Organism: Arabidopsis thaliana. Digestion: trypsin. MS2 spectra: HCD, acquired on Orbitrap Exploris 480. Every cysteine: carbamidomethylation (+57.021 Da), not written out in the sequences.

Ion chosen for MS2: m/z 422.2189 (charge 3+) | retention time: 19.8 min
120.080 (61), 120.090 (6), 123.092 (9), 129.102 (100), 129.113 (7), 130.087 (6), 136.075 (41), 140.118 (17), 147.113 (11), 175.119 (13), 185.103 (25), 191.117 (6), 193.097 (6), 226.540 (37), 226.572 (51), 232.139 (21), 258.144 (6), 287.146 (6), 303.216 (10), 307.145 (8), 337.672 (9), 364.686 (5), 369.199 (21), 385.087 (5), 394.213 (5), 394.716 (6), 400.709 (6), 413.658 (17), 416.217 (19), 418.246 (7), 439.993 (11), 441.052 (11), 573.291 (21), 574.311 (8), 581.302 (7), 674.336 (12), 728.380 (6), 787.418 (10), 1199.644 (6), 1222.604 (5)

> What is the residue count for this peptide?
Its length is 11 residues.

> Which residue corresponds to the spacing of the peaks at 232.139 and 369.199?
The observed gap, 137.060, agrees with the residue mass of histidine (H), 137.059.

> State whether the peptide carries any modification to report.
No reportable modification.

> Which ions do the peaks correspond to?
120.08,Imm-F
136.08,Imm-Y
185.10,y3++
232.14,y2+
573.29,y5+
369.20,y3+
416.22,p-H2O+++
175.12,y1+
674.34,y6+
787.42,y7+
337.67,y6++
129.11,Imm-R
287.15,y5++
394.21,y7++

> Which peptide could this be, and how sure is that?
#1 EGYKITGFHGR 99%

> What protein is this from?
Jacalin-related lectin 34 (JAL34, O04310), residues 524 to 534; number of other genes with the same peptide: 3.

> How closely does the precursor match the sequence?
m/z calculated: 422.2193. Resulting error: -0.9 ppm.

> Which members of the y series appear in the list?
y1, y2, y3, y5, y6 and y7.